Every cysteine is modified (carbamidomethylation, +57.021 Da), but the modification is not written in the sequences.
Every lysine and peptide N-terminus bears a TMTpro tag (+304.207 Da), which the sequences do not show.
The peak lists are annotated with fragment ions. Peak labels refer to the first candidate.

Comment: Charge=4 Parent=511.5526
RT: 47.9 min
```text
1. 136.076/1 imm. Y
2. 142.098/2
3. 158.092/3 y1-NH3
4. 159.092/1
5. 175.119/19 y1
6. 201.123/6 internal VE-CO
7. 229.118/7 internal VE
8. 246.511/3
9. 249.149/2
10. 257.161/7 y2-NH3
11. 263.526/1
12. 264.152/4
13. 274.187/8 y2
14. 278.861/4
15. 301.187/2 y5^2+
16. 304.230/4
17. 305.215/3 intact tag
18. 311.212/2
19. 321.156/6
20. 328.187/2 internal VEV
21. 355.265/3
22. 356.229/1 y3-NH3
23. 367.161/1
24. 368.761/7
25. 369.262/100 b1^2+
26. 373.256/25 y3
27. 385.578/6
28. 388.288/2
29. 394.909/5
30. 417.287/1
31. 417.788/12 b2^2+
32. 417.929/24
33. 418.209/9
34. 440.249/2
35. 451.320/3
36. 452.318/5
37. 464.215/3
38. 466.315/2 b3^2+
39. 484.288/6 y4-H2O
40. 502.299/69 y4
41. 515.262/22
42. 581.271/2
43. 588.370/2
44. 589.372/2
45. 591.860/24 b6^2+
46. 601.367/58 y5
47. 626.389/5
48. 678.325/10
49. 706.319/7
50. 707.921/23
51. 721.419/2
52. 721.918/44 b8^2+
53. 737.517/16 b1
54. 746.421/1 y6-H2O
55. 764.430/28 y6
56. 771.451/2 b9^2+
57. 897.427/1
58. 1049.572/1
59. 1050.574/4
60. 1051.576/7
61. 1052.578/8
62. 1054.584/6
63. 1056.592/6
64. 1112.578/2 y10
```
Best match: KPPPD(-h2o)GPYVEVVR, 0.85
Chemical formula: C83[13C]14H153N19[15N]4O24 | Precursor mass error: +0.1 ppm | Intensity explained: 68% | Observed mass: 2042.181 Da | Stretches of unproven order: P4-G6

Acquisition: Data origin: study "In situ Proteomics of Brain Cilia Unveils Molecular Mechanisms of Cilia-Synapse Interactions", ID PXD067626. The sample was prepared from Mus musculus. Sample conditions: extract: streptavidin-enriched biotinylated proteins; fraction: fraction 6. Digestion protease: trypsin. For these spectra the fragmentation method was HCD.